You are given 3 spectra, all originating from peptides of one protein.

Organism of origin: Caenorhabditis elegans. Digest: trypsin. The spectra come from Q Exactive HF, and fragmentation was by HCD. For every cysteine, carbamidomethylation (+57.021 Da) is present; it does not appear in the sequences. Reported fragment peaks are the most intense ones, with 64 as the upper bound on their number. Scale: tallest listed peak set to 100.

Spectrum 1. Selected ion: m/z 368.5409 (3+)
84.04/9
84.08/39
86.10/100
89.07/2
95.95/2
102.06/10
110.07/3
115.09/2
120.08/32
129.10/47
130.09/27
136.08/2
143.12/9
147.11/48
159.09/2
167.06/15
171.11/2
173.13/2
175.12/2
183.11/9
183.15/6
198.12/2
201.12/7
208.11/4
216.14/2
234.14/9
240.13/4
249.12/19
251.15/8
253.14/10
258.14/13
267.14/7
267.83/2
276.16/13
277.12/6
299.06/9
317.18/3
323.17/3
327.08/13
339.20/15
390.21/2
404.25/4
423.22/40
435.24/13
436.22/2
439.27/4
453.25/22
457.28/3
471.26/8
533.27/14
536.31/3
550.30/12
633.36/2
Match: EVKNPLFEK
Posterior probability: 99%
Assigned peaks:
y1 147.11
y2 276.16
y3 423.22
y4 536.31
y5 633.36
y5^2 317.18
b4 471.26
y1-H2O 129.10
y1-NH3 130.09
y2-H2O 258.14
b3-H2O 339.20
b4-H2O 453.25
b5-H2O 550.30
a1 102.06
a2 201.12
FE-CO internal 249.12
FE internal 277.12
VKNP internal 439.27
immonium E-H2O 84.04
immonium K-NH3 84.08
immonium L/I 86.10
immonium F 120.08

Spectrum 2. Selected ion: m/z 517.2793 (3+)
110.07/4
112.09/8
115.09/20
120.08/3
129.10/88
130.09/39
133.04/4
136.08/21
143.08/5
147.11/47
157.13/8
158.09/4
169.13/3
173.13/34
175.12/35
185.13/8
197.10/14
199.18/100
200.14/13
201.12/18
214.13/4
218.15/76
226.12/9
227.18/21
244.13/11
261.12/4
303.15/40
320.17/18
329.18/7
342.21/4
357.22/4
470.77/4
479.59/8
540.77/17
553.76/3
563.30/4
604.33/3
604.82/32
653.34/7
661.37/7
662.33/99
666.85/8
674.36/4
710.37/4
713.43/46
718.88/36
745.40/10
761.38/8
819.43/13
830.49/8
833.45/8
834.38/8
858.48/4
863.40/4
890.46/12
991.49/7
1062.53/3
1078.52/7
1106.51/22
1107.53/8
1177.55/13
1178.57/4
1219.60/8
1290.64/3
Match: LLDKYRPESTEAK
Posterior probability: 99%
Assigned peaks:
y1 147.11
y2 218.15
y7 761.38
y9^2 540.77
y10^2 604.82
y11^2 662.33
y12^2 718.88
y12^3 479.59
b2 227.18
b3 342.21
b11^2 666.85
y1-H2O 129.10
y1-NH3 130.09
y2-H2O 200.14
y2-NH3 201.12
y3-H2O 329.18
y9-H2O 1062.53
y12-NH3^2 710.37
a2 199.18
DK internal 244.13
YR internal 320.17
DKYR internal 563.30
immonium R-NH3 112.09
immonium Y 136.08

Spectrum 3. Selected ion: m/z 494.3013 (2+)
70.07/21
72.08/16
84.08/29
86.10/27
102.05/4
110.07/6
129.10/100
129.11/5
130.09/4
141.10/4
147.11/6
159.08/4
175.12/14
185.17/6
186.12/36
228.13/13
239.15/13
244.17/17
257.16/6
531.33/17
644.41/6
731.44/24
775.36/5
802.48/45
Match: GKASLGTVVR
Posterior probability: 99%
Assigned peaks:
y1 175.12
y5 531.33
y6 644.41
y7 731.44
y8 802.48
b2 186.12
b3 257.16
b3-H2O 239.15
AS internal 159.08
immonium V 72.08
immonium K-NH3 84.08
immonium L/I 86.10

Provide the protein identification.
Large ribosomal subunit protein eL8 (rpl-7A, Q966C6).

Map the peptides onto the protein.
EVKNPLFEK (27-35), LLDKYRPESTEAK (99-111), GKASLGTVVR (187-196).

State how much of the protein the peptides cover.
12% of the protein: 32 of 265 residues.